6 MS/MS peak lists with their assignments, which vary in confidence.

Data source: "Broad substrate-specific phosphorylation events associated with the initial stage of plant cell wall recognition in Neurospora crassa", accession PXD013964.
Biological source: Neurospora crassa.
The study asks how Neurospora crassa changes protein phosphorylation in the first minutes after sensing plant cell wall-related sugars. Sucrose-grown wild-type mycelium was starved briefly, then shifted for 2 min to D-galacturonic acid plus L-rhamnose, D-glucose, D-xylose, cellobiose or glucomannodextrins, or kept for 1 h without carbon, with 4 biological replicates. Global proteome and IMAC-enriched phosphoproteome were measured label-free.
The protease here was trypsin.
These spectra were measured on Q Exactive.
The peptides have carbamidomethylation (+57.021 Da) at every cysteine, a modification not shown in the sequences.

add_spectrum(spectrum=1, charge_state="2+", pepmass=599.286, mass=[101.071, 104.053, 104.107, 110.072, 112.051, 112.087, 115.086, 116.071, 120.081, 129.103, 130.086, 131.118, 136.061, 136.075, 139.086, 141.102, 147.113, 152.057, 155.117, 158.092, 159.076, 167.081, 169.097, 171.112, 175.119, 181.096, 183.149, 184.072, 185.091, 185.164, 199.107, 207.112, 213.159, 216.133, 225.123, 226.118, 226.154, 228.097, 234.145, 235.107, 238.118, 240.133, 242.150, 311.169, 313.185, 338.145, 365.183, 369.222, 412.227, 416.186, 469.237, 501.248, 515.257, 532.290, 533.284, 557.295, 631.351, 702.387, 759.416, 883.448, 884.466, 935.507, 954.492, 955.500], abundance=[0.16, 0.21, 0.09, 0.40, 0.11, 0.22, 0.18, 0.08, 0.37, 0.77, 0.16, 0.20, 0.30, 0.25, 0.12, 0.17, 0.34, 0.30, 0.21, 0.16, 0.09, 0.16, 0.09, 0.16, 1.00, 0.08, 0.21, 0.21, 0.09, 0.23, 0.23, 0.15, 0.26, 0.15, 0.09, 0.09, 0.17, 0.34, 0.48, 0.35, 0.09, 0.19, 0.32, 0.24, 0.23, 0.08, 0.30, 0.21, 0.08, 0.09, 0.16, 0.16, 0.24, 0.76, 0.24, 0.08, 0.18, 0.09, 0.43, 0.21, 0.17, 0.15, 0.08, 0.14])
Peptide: SAS[Phospho]LGAVPPYR
Match confidence: very likely, 95%
Mods: phosphorylation on S3
Theoretical neutral mass: 1196.5591 Da
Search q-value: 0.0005
From protein: DUF726 domain-containing protein (NCU02747, Q7SGA3)
Peak identities:
immonium R-17: 112.087
immonium Y: 136.075
y1-17: 158.092
b2: 159.076
y1: 175.119
b3-98: 228.097
internal LGA: 242.150
b6-98: 469.237
y4-17: 515.257
y4: 532.290
y5: 631.351
y6: 702.387
y7: 759.416

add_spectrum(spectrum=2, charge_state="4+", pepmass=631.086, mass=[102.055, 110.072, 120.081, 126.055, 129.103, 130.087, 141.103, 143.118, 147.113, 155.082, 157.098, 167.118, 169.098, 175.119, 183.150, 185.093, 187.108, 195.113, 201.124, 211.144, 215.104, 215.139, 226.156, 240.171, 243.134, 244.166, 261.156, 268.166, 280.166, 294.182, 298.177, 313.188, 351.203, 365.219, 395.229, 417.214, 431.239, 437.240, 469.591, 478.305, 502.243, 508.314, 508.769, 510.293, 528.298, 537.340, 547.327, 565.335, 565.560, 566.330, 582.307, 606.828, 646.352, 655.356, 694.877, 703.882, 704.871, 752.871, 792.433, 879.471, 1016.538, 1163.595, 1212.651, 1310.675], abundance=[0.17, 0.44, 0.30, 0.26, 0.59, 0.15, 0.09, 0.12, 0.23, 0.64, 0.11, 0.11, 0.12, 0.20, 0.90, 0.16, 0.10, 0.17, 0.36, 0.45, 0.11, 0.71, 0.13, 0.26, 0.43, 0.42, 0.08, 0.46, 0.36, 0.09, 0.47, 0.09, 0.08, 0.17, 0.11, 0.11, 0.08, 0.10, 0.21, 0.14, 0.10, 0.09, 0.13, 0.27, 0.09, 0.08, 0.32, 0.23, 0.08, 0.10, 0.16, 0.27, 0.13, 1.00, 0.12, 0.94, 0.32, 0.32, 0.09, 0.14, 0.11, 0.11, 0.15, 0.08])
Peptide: LEPGIPISPLPPPVHSHASALS[Phospho]PK
Match confidence: likely, 70%
Other possibilities: LEPGIPISPLPPPVHSHAS[Phospho]ALSPK - long shot, 15%
Same sequence; the site is what is uncertain.
From protein: BZIP transcription factor (NCU00223, U9W3A7)
Peak identities, taking the likeliest candidate:
immonium E: 102.055
immonium H: 110.072
y1-18: 129.103
y1-17: 130.087
y1: 147.113
y3-98^2+: 157.098
a2: 215.139
y2-18: 226.156
b2: 243.134
y2: 244.166
internal PGI: 268.166
internal PIS-18: 280.166
internal PPV: 294.182
internal PIS: 298.177
y3-98: 313.188
internal PGIP: 365.219
internal PISP: 395.229
internal PPVH: 431.239
internal PGIPI: 478.305
internal PISPL: 508.314
y10-98^2+: 508.769
b5: 510.293
internal PGIPIS: 565.335
y12-98^2+: 606.828
y13-98^2+: 655.356
y14-98^2+: 703.882
y14^2+: 752.871
y8-98: 792.433
y9-98: 879.471
y10-98: 1016.538
y12-98: 1212.651

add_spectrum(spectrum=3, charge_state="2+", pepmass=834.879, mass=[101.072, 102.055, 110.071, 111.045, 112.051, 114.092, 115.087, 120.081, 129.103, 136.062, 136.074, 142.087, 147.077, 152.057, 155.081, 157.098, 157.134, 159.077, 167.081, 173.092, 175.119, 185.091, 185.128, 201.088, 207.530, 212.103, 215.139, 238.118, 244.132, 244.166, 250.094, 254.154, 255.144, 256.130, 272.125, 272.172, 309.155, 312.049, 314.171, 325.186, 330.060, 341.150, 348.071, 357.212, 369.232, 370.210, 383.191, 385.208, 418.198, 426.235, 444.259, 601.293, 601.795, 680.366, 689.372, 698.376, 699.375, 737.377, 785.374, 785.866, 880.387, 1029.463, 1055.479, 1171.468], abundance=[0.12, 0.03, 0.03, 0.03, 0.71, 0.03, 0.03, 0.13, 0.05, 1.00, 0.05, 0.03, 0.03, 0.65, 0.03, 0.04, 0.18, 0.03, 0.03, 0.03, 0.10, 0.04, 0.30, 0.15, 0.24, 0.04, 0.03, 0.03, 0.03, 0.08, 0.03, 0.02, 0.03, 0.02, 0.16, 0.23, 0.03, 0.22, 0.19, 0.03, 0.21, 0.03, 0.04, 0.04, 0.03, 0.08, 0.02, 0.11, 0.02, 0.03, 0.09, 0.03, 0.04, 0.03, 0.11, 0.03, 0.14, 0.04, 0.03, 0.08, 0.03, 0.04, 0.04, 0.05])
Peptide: LAEALSANGNTDTS[Phospho]PK
Match confidence: likely, 65%
Other possibilities: LAEALSANGNTDT[Phospho]SPK - long shot, 10%; LAEALS[Phospho]ANGNTDTSPK - long shot, 5%; LAEALSANGNT[Phospho]DTSPK - long shot, 5%
Same sequence; the site is what is uncertain.
From protein: Uncharacterized protein (NCU00332, Q7RZN2)
Peak identities, taking the likeliest candidate:
immonium E: 102.055
y1-18: 129.103
a2: 157.134
b2: 185.128
y2: 244.166
b3: 314.171
a4: 357.212
b4: 385.208
y11: 1171.468

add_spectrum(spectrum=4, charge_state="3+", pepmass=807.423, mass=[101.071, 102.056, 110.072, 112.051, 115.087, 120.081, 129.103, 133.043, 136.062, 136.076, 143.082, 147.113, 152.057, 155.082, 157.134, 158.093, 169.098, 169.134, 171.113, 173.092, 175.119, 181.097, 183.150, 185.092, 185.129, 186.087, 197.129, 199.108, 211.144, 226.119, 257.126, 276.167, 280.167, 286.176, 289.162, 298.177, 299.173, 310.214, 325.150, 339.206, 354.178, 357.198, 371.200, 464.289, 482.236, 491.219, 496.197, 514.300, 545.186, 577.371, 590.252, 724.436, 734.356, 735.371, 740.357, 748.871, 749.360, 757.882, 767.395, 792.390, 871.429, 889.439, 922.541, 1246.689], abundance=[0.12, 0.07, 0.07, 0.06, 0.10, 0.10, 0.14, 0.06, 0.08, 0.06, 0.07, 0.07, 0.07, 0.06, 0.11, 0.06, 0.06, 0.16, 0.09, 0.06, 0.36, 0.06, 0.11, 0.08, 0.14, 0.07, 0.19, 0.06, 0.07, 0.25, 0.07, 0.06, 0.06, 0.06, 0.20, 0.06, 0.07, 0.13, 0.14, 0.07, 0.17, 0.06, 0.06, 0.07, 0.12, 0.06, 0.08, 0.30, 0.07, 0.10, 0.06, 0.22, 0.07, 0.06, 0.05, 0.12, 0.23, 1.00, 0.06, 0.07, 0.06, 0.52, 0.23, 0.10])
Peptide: LATPVLPQQQPSGT[Phospho]PTPIPIER
Match confidence: likely, 75%
Other possibilities: LATPVLPQQQPS[Phospho]GTPTPIPIER - long shot, 10%
Same sequence; the site is what is uncertain.
From protein: Transmembrane domain transporter (NCU03783, Q1K7A0)
Peak identities, taking the likeliest candidate:
immonium Q: 101.071
immonium E: 102.056
a2: 157.134
y1-17: 158.093
y1: 175.119
b2: 185.129
internal TPV-18: 280.167
b3: 286.176
internal TPV: 298.177
internal PVL: 310.214
internal LPQ: 339.206
internal PQQ: 354.178
b5-18: 464.289
internal PQQQ: 482.236
y4: 514.300
b6-18: 577.371
y6: 724.436
y8: 922.541
y12-98: 1246.689

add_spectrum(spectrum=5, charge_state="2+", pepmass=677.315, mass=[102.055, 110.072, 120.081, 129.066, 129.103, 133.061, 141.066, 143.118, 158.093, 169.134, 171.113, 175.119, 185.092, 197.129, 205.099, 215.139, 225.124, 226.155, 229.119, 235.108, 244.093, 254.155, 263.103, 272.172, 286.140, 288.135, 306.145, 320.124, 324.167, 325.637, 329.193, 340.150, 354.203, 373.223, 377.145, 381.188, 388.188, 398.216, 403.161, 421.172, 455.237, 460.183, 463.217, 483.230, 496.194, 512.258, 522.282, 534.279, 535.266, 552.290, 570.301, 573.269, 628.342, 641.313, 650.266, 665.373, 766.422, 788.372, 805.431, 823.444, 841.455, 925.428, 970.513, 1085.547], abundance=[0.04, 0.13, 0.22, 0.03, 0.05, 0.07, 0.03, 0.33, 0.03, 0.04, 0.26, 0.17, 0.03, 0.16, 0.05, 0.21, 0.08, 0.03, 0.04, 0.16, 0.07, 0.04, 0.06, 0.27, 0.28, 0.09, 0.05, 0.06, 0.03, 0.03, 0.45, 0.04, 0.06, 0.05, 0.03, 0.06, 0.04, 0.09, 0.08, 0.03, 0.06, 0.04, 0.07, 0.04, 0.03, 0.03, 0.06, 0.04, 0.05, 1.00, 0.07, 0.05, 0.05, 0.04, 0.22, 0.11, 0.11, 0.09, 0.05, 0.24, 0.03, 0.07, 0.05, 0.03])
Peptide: GLDFGTIPGS[Phospho]PGR
Match confidence: near certain, 99%
Mods: phosphorylation on S10
Theoretical neutral mass: 1352.6126 Da
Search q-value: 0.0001
From protein: Uncharacterized protein (NCU04227, Q1K6U6)
Peak identities:
immonium F: 120.081
a2: 143.118
y1-17: 158.093
b2: 171.113
y1: 175.119
internal TI-18: 197.129
internal FG: 205.099
internal TI: 215.139
internal LD: 229.119
internal DF-28: 235.108
internal DF: 263.103
b3: 286.140
internal FGT-18: 288.135
internal FGT: 306.145
internal DFG: 320.124
y6^2+: 325.637
y3: 329.193
y4-98: 398.216
internal DFGT: 421.172
y5-98: 455.237
y4: 496.194
y6-98: 552.290
b6-18: 573.269
y6: 650.266
y7-98: 665.373
y8-98: 766.422
y9-98: 823.444
y10-98: 970.513
y11-98: 1085.547

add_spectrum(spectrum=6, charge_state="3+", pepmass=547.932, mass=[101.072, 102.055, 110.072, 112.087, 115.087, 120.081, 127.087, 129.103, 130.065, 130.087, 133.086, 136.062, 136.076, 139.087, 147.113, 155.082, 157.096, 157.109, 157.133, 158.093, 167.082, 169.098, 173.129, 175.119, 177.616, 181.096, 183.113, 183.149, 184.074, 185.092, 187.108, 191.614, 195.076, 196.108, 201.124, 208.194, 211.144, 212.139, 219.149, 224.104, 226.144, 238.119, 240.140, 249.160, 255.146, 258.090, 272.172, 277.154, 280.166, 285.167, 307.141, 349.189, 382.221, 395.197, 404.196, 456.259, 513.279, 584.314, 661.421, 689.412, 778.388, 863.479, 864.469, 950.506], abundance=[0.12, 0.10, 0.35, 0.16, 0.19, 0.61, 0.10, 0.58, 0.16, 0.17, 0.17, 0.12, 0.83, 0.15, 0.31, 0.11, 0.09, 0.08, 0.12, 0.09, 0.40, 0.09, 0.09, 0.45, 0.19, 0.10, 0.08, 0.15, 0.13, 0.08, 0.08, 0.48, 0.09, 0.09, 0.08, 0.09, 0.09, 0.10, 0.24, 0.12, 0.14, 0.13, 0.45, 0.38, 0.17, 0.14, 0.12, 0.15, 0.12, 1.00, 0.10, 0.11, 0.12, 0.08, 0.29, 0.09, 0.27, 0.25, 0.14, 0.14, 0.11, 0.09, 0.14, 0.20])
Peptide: YLLAGTGRS[Phospho]PAAPCK
Match confidence: very likely, 85%
Other possibilities: YLLAGT[Phospho]GRSPAAPCK - long shot, 5%
Same sequence; the site is what is uncertain.
Mods: phosphorylation on S9
Theoretical neutral mass: 1640.7746 Da
From protein: Uncharacterized protein (NCU02316, V5IMM5)
Peak identities, taking the likeliest candidate:
immonium R-17: 112.087
y1-18: 129.103
y1-17: 130.087
immonium Y: 136.076
y1: 147.113
y4^2+: 238.119
a2: 249.160
b2: 277.154
y2: 307.141
y3: 404.196